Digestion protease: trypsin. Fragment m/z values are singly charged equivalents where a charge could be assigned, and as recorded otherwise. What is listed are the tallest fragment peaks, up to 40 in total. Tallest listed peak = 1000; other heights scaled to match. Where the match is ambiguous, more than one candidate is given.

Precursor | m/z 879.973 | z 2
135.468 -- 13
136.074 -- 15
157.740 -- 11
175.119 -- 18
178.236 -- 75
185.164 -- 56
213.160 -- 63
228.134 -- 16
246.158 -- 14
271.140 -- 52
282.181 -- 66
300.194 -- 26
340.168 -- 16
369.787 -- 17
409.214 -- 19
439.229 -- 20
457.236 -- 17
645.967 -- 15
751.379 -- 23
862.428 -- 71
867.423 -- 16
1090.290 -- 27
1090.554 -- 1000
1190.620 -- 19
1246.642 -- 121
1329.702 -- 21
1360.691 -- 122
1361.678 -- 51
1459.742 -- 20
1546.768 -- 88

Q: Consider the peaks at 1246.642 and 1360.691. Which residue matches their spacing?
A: Observed 114.049, residue mass 114.043, matched to asparagine (N).

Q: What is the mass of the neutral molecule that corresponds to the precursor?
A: 1757.931 Da, the result of (m/z minus 1.00728) times 2.

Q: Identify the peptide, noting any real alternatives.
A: IVSVNGVPLENVEYAR (almost certain, 99%)

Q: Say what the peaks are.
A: 136.074 is imm(Y) | 175.119 is y(1) | 185.164 is a(2) | 213.160 is b(2) | 246.158 is y(2) | 271.140 is internal-VNG | 282.181 is b(3)-H2O | 300.194 is b(3) | 409.214 is y(3) | 751.379 is y(6) | 1090.554 is y(9) | 1246.642 is y(11) | 1360.691 is y(12) | 1459.742 is y(13) | 1546.768 is y(14)